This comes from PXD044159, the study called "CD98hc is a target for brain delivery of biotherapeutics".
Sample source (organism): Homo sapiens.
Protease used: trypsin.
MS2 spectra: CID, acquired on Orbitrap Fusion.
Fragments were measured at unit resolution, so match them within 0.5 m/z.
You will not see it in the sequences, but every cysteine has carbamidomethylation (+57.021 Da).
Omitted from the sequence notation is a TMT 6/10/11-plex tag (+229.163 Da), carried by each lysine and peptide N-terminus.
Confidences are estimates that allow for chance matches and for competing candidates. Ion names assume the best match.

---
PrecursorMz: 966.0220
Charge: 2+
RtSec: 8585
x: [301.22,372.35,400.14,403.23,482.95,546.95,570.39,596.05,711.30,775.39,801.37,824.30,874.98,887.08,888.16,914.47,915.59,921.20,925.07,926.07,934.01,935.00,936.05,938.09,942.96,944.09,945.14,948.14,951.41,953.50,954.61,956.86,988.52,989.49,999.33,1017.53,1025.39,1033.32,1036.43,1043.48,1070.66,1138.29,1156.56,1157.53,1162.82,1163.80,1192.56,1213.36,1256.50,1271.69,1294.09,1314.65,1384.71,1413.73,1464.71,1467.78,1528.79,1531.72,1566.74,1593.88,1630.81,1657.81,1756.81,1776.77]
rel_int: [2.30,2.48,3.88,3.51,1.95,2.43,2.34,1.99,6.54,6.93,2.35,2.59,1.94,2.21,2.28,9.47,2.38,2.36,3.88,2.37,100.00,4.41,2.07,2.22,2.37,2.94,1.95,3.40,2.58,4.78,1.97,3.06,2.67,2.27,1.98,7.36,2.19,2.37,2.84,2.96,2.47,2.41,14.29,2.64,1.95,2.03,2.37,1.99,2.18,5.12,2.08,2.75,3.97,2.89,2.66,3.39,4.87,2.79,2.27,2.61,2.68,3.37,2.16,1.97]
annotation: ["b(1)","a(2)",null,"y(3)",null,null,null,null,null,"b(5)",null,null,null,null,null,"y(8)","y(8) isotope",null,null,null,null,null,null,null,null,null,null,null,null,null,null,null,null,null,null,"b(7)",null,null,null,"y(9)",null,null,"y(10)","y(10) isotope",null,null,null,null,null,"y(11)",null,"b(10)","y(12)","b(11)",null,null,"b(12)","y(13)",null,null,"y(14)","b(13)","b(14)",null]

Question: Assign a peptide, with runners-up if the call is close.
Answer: AVM[+15.9949]IDLEPTVVDEVR
Assignment confidence: 99%

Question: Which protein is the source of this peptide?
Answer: Tubulin alpha-8 chain (TUBA8, Q9NY65), residues 65 to 79.

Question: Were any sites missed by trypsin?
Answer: There are none.

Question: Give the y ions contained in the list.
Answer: y3, y8, y9, y10, y11, y12, y13 and y14.

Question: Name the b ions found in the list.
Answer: b1, b5, b7, b10, b11, b12, b13 and b14.